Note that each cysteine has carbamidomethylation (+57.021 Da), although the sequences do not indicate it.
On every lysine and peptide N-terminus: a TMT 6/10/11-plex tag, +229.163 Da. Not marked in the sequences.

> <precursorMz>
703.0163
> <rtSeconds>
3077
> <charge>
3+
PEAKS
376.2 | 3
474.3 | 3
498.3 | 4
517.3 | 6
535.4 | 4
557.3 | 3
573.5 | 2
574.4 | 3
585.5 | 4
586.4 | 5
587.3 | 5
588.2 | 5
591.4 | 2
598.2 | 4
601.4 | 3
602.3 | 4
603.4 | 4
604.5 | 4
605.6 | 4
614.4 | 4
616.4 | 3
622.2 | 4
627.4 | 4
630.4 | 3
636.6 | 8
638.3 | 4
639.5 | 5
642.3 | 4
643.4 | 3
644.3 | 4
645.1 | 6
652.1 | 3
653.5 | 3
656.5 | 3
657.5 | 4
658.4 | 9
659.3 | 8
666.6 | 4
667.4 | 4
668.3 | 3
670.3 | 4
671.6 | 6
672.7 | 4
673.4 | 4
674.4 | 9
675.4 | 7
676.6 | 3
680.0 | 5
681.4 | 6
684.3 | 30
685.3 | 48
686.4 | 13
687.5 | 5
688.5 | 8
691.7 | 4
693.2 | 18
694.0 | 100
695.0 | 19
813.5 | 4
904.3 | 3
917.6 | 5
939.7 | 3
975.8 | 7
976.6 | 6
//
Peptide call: AGTRPQTCTTCGGAGQVR
Confidence: fairly high
Alternative assignments: none found
Molecular formula: C80[13C]4H144N29[15N]O29S2 | Calculated monoisotopic mass: 2106.0261 Da | Backbone bonds with an ion: 1 of 17 | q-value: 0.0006 | Species: Synechococcus sp. | Residues whose order the peaks leave open: A1-C11, G12-R18
Annotation: 644.3 y(7), 684.3 a(5)

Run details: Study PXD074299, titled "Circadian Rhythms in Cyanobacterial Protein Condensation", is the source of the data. Organism(s): Synechococcus elongatus PCC 7942 = FACHB-805. Recorded for this sample: strain: PCC 7942; time: dawn; extract: soluble supernatant fraction. Enzyme: trypsin. The mass spectrometer used was Orbitrap Fusion Lumos, with CID as the fragmentation method. The fragment scans are low resolution (about ±0.5 m/z).